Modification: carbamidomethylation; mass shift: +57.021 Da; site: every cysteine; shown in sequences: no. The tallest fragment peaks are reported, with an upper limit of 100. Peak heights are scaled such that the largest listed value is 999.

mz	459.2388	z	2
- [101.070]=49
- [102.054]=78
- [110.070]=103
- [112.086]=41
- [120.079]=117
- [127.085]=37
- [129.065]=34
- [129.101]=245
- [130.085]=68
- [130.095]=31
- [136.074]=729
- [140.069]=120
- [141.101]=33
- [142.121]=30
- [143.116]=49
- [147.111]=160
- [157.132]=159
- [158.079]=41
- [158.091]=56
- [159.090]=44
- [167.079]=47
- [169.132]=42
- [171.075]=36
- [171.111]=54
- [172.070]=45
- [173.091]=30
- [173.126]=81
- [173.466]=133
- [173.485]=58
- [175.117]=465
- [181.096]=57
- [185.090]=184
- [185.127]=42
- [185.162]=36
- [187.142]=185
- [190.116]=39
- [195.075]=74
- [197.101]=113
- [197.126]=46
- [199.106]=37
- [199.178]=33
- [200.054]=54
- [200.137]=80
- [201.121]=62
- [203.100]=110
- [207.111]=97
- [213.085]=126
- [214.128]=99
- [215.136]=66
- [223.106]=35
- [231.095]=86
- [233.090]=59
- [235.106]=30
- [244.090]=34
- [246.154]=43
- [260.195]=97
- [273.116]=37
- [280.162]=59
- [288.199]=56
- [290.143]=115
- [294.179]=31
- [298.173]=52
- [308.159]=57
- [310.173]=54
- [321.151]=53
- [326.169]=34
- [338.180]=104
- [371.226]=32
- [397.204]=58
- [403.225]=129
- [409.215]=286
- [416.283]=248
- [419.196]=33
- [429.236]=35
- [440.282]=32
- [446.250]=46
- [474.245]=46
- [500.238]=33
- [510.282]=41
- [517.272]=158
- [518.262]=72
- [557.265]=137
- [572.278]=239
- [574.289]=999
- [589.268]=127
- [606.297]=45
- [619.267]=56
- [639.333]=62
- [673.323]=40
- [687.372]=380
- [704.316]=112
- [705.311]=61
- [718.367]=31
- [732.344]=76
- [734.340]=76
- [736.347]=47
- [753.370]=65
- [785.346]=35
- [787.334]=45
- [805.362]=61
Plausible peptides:
1. ETIGNLDR [firm, 99%]
PTMs: none; Calculated mass: 916.4614 Da; Bonds covered: 6 of 7; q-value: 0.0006; Observed mass: 916.463 Da; Stretches of unproven order: E1-T2
Marked peaks: {"a1": 102.054, "immonium R-NH3": 112.086, "y1-NH3": 158.091, "y1": 175.117, "a2": 203.100, "b2-H2O": 213.085, "b2": 231.095, "y2-NH3": 273.116, "y2": 290.143, "b3-H2O": 326.169, "y3": 403.225, "y4-NH3": 500.238, "y4": 517.272, "y5-NH3": 557.265, "y5": 574.289, "y6": 687.372}

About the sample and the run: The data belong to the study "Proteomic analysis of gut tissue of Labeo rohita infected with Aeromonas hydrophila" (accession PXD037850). The sample material stems from Labeo rohita. Digest: trypsin. Mass spectrometer: Orbitrap Fusion. Fragmentation method: HCD.